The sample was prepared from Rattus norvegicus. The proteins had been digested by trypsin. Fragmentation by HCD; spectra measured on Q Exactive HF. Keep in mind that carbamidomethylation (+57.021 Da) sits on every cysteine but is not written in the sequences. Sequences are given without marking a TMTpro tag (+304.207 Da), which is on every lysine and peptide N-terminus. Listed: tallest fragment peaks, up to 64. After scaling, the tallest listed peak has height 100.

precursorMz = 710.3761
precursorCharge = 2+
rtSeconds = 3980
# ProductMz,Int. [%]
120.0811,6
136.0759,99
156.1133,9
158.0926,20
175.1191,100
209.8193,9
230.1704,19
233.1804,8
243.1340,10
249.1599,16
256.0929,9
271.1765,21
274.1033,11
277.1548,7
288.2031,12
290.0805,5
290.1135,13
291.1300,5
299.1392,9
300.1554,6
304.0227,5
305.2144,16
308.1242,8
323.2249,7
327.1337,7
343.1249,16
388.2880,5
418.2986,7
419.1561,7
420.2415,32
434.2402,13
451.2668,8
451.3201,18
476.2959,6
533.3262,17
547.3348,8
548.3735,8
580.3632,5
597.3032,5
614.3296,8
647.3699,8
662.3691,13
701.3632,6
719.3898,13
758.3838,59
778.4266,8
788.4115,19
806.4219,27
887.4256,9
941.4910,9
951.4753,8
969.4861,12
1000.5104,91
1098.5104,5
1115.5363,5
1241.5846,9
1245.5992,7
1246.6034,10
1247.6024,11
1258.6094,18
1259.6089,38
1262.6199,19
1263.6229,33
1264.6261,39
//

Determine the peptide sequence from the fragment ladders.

The precursor at m/z 710.3761 with charge 2+ has a neutral mass of 1418.738 Da.

y ions: C-terminus first, starting mass water plus a proton (19.018):
y1 175.1191: +156.1013 = R
y2 288.2031: +113.0840 = L/I
y3 451.2668: +163.0637 = Y
y4 614.3296: +163.0628 = Y
y5 701.3632: +87.0336 = S
y6 758.3838: +57.0206 = G
y7 887.4256: +129.0418 = E
y8 1000.5104: +113.0848 = L/I
Taking the last y ion from MH+ leaves 419.23 = D with the terminal +304.21

b ladder as read from the N-terminus, with a proton (1.007) as the base:
b1 420.2415: +419.2342 = D with the terminal +304.21
b2 533.3262: +113.0847 = L/I
b3 662.3691: +129.0429 = E
b4 719.3898: +57.0207 = G
b5 806.4219: +87.0321 = S
b6 969.4861: +163.0642 = Y
Step from the last b ion to MH+ less water: 432.25 = unidentified residues

The sequence assigned to this spectrum is DLEGSYYLR, and its computed mass is 1418.737 Da. Caveat: nothing in these steps tells L from I.

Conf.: 99%
Peak assignments: Y immonium 136.0759, y1-NH3 158.0926, y1 175.1191, LE internal 243.1340, YL-CO internal 249.1599, EGS-H2O internal 256.0929, y2-NH3 271.1765, EGS internal 274.1033, YL internal 277.1548, y2 288.2031, GSY-H2O internal 290.1135, YY-CO internal 299.1392, LEG internal 300.1554, cleaved tag 305.2144, GSY internal 308.1242, YY internal 327.1337, b1 420.2415, y3-NH3 434.2402, y3 451.2668, b2 533.3262, y4-NH3 597.3032, y4 614.3296, b3 662.3691, y5 701.3632, b4 719.3898, y6 758.3838, a5 778.4266, b5-H2O 788.4115, b5 806.4219, y7 887.4256, a6 941.4910, b6-H2O 951.4753, b6 969.4861, y8 1000.5104